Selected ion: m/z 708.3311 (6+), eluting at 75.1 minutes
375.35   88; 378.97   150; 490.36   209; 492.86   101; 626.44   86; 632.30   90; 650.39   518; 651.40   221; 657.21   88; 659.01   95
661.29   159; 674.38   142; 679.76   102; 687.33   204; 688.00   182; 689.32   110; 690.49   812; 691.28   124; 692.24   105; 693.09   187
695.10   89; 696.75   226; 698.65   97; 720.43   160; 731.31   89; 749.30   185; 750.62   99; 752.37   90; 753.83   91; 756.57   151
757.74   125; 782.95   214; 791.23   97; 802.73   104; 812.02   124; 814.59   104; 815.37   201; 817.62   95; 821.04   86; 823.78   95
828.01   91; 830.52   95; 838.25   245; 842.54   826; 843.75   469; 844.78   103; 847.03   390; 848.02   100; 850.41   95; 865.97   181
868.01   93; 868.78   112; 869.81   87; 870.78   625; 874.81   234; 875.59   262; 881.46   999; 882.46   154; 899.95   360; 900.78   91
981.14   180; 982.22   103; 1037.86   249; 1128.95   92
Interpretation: EGRPFSGVTAC(cam)LDFC(cam)AHAHRDLHNM(ox)QNGSTLVC(cam)TLTR
ID confidence: probable
Molecular formula: C176H278N58O57S4; Theoretical neutral mass: 4243.9521 Da; Matched intensity: 12%; Backbone bonds with an ion: 6 of 36; Source protein: Methylcytosine dioxygenase TET2 (TET2, Q6N021); Protein positions: 1364-1400; Organism: Homo sapiens; Precursor neutral mass: 4243.943 Da; Residues whose order the peaks leave open: E1-S6, T9-L31, T34-R37
Labelled peaks: 490.36: y4, 650.39: y5, 651.40: y5 M+1, 674.38: b6, 731.31: b7, 749.30: y6, 830.52: b8

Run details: Proteins were digested with trypsin. Fragment spectra were generated by CID and measured on LTQ Orbitrap Elite. Fragment m/z values are accurate only to about 0.5.